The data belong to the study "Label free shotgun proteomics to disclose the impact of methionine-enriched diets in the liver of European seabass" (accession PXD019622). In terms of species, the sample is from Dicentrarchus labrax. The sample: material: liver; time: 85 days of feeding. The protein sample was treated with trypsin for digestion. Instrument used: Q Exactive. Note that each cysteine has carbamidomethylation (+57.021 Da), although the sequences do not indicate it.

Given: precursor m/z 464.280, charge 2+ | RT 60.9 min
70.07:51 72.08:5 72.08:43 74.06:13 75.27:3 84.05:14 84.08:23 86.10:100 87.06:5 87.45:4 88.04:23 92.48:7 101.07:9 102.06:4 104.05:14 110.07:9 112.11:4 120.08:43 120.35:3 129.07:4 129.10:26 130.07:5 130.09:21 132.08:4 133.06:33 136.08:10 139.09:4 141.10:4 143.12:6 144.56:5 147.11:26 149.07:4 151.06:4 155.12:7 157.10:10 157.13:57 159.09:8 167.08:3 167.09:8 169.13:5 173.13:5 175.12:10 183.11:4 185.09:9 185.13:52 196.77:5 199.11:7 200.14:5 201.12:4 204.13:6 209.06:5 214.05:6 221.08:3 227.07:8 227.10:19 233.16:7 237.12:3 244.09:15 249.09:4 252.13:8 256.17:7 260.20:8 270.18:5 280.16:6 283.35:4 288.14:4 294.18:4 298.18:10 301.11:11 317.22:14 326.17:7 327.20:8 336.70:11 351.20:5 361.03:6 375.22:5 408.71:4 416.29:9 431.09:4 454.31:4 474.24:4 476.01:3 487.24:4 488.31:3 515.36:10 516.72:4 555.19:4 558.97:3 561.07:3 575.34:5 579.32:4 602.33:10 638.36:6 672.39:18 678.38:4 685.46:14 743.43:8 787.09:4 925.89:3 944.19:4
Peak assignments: immonium L/I at 86.10, a(2) at 157.13, b(2) at 185.13, immonium P at 70.07, y(1)-H2O at 129.10, y(1) at 147.11, immonium K-NH3 at 84.08, immonium D at 88.04, y(1)-NH3 at 130.09, y(6) at 672.39, y(6) 2+ at 336.70, PSL internal at 298.18, y(7) at 743.43, b(3) at 256.17, PSL-H2O internal at 280.16, y(3) at 375.22, y(5) at 575.34, y(4) at 488.31
Sequence: ALAPSLLDK [98%]
Molecular formula: C42H74N10O13
Cleavages seen: 6 of 8
Organism: Dicentrarchus labrax
Precursor neutral mass: 926.545 Da
Residues the ladder does not order: A1-L2, L7-D8